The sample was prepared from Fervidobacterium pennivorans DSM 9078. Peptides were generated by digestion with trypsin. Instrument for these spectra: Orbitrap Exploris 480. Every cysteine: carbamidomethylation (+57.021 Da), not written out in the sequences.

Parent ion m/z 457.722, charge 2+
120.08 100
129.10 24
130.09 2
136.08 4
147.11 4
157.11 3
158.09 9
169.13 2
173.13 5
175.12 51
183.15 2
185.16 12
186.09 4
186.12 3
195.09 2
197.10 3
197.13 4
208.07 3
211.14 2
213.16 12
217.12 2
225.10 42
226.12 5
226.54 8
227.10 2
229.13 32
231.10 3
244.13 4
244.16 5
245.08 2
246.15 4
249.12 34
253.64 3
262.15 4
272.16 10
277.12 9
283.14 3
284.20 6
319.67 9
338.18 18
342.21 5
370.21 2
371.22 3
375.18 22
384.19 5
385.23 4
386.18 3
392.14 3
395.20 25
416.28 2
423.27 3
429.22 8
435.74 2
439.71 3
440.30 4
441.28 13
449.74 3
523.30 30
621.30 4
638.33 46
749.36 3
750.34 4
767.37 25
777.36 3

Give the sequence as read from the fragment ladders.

The 2+ precursor at m/z 457.722 corresponds to a neutral mass of 913.429 Da.

y ladder, read from the C-terminal end, beginning with water plus a proton (19.018):
y1 175.12: +156.10 = R
y2 338.18: +163.06 = Y
y3 395.20: +57.02 = G
y4 523.30: +128.10 = K
y5 638.33: +115.03 = D
y6 767.37: +129.04 = E
Remaining mass between the last y ion and MH+: 147.07 = F

Take a proton (1.007) as the start and read the b series from the N-terminus:
b2 277.12: +276.11 = a gap, perhaps E + F
b3 392.14: +115.02 = D

The peptide matched here is FEDKGYR; its mass is calculated as 913.429 Da.

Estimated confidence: 99%
Fragment assignments: 120.08 = immonium F | 136.08 = immonium Y | 157.11 = y1-H2O | 158.09 = y1-NH3 | 175.12 = y1 | 186.12 = int. KG | 244.13 = int. DK | 245.08 = int. ED | 249.12 = a2 | 253.64 = y4-NH3++ | 262.15 = y4++ | 277.12 = b2 | 319.67 = y5++ | 338.18 = y2 | 375.18 = y6-H2O++ | 384.19 = y6++ | 392.14 = b3 | 395.20 = y3 | 523.30 = y4 | 621.30 = y5-NH3 | 638.33 = y5 | 749.36 = y6-H2O | 750.34 = y6-NH3 | 767.37 = y6